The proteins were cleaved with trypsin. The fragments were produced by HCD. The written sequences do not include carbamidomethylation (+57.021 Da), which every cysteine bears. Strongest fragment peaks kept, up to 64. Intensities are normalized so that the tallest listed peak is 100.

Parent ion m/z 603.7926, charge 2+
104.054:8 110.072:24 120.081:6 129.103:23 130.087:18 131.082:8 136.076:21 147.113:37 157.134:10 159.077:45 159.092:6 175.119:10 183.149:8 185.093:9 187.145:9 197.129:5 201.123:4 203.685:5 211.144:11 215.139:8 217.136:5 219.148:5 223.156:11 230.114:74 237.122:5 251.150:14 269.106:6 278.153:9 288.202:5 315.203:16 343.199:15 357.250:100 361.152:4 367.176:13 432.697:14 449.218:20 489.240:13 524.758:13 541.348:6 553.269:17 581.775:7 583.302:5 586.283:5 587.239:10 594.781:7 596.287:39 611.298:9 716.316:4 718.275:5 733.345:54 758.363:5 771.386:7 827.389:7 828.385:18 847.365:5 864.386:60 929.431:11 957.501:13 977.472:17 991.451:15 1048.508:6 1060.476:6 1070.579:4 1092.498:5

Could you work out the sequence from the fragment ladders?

The precursor, m/z 603.7926 with charge state 2+, has neutral mass 1205.571 Da.

Take water plus a proton (19.018) as the start and read the y series from the C-terminus:
y1 147.113: +128.095 = K
y2 278.153: +131.040 = M
y4 449.218: +171.065 = a gap that may be G + N (this step gives no order)
y5 596.287: +147.069 = F
y6 733.345: +137.058 = H
y7 864.386: +131.041 = M
y8 977.472: +113.086 = L/I
y9 1048.508: +71.036 = A
From the last y ion up to MH+: 158.07 = a gap that may be A + S, or G + T (this step gives no order)

The b-ion series, read from the N-terminus, with a start of 1.007 (one proton):
b2 159.077: +158.070 = a gap that may be A + S, or G + T (this step gives no order)
b3 230.114: +71.037 = A
b4 343.199: +113.085 = L/I
b6 611.298: +268.099 = a gap that may be H + M (this step gives no order)
b7 758.363: +147.065 = F
b9 929.431: +171.068 = a gap that may be G + N (this step gives no order)
b10 1060.476: +131.045 = M
MH+ - H2O - last b ion: 128.09 = K

Reading, N- to C-terminus: <158.070>ALMHF<171.068>MK (unresolved stretches are given as masses). Read L as L or I.

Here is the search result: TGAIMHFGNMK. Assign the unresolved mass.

Gap 158.070 -> TG (158.069)
Gap 171.068 -> GN (171.064)
Peptide mass: 1205.569 Da (calculated).

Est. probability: 99%
Fragment ions: 104.054 immonium M, 110.072 immonium H, 120.081 immonium F, 129.103 y1-H2O, 130.087 y1-NH3, 131.082 a2, 147.113 y1, 159.077 b2, 230.114 b3, 269.106 int. MH, 278.153 y2, 315.203 a4, 343.199 b4, 367.176 y6++, 432.697 y7++, 449.218 y4, 489.240 y8++, 524.758 y9++, 553.269 y10++, 583.302 a6, 596.287 y5, 611.298 b6, 716.316 y6-NH3, 733.345 y6, 758.363 b7, 847.365 y7-NH3, 864.386 y7, 929.431 b9, 977.472 y8, 1048.508 y9, 1060.476 b10